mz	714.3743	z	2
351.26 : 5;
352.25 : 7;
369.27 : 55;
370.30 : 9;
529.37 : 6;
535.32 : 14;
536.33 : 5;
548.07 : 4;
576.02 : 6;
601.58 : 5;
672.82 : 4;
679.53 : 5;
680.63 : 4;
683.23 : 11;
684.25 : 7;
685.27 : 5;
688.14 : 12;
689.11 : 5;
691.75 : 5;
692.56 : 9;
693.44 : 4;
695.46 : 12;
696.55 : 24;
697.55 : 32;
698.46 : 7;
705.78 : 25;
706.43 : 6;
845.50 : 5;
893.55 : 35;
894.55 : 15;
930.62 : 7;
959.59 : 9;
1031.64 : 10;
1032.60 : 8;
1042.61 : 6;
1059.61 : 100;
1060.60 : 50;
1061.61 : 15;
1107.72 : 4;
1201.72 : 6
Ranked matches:
- YNTRPLGQEPPR [90%]
Mods: none; Elemental formula: C62H98N20O19; Calculated monoisotopic mass: 1426.7317 Da; Mass error: +1.6 ppm; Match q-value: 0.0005; Order not fixed by the main ion series: Y1-N2, T3-R4, P5-L6, G7-Q8, P10-R12
Ions assigned: 1059.61 is b9+, 369.27 is y3+, 1060.60 is b9+ 13C, 893.55 is y8+, 894.55 is y8+ 13C, 535.32 is b4+, 683.23 is y6+, 1031.64 is y9-H2O+, 370.30 is y3+ 13C, 352.25 is y3-NH3+, 930.62 is b8+, 576.02 is y10++, 1042.61 is b9-NH3+, 536.33 is b4+ 13C

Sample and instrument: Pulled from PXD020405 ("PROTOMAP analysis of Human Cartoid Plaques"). Sample: Homo sapiens. Conditions of this sample: material: carotid atherosclerotic plaque tissue; clinical group: carotid atherosclerosis; method: SDS-PAGE in-gel tryptic digest, label-free LC-MS/MS; fraction: gel band 2. Proteins were digested with trypsin. Tandem mass spectra were obtained by CID. Fragment masses are of low resolution, good to about 0.5 m/z.